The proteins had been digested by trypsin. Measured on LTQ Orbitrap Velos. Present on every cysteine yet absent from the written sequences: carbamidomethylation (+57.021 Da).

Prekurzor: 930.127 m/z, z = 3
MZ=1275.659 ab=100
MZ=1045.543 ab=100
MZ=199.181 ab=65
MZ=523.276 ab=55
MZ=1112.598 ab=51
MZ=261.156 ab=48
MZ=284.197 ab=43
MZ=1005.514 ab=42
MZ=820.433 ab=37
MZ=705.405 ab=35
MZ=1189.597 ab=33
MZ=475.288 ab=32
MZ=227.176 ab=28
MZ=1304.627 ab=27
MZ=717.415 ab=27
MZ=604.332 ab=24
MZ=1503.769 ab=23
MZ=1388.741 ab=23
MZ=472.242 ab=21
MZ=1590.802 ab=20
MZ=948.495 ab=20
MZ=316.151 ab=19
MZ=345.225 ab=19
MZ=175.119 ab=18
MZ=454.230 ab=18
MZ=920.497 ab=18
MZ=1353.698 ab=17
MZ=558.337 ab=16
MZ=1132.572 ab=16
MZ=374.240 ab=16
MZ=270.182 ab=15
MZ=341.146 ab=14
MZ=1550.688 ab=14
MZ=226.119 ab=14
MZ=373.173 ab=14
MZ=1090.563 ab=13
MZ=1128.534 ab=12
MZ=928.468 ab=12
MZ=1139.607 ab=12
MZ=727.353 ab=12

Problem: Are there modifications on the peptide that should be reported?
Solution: Yes, record deamidation on N14.

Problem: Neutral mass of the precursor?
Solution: 2787.359 Da, found by subtracting 1.00728 from the m/z and multiplying the difference by 3.

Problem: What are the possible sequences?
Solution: IIGIFSGHQWVDMN(deam)GSPQDFNVAVR
Confidence: strong

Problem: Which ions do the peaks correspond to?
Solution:
m/z 175.119: y1
m/z 199.181: a2
m/z 226.119: PQ internal
m/z 227.176: b2
m/z 270.182: VAV internal
m/z 284.197: b3
m/z 341.146: PQD internal
m/z 345.225: y3
m/z 523.276: y9^2
m/z 558.337: y5
m/z 705.405: y6
m/z 820.433: y7
m/z 948.495: y8
m/z 1045.543: y9
m/z 1132.572: y10
m/z 1139.607: b10
m/z 1189.597: y11
m/z 1304.627: y12
m/z 1353.698: b12
m/z 1550.688: y14

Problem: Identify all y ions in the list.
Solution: y1, y3, y5, y6, y7, y8, y9, y10, y11, y12 and y14.